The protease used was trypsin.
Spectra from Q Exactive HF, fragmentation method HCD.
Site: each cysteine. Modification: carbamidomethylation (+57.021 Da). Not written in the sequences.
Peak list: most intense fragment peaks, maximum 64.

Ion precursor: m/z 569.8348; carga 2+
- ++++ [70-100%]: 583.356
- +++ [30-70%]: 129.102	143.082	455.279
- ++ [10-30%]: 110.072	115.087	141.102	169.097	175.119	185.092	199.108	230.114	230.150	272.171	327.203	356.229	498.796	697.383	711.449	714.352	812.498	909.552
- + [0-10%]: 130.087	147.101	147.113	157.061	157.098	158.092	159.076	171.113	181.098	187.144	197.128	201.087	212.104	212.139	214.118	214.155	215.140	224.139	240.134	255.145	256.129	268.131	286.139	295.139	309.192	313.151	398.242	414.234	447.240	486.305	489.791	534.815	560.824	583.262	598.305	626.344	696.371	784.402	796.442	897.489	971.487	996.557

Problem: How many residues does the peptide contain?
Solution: Residues: 11.

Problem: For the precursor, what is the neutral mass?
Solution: 1137.655 Da [(m/z − 1.00728) × 2].

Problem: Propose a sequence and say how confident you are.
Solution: AASPTKPTLPR
Chance of being right: 99%

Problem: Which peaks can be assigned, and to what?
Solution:
a2	115.087
b2	143.082
internal SP-CO	157.098
y1-NH3	158.092
internal AS	159.076
internal PT-CO	171.113
y1	175.119
internal PT-H2O	181.098
internal SP	185.092
internal TL-CO	187.144
internal TL-H2O	197.128
internal PT	199.108
b3-H2O	212.104
internal TK-H2O	212.139
internal TL	215.140
b3	230.114
internal TK	230.150
y2-NH3	255.145
internal ASP	256.129
internal SPT-H2O	268.131
y2	272.171
internal SPT	286.139
internal PTK-H2O	309.192
internal PTK	327.203
y6^2	356.229
y7-NH3^2	398.242
internal SPTK	414.234
y8^2	455.279
y4	486.305
y9-H2O^2	489.791
y9^2	498.796
precursor-H2O^2	560.824
y5	583.356
y6	711.449
y7	812.498
y8	909.552

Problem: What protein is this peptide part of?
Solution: Uncharacterized protein (CHLRE_13g567363v5, A0A2K3CZD8), residues 53 to 63.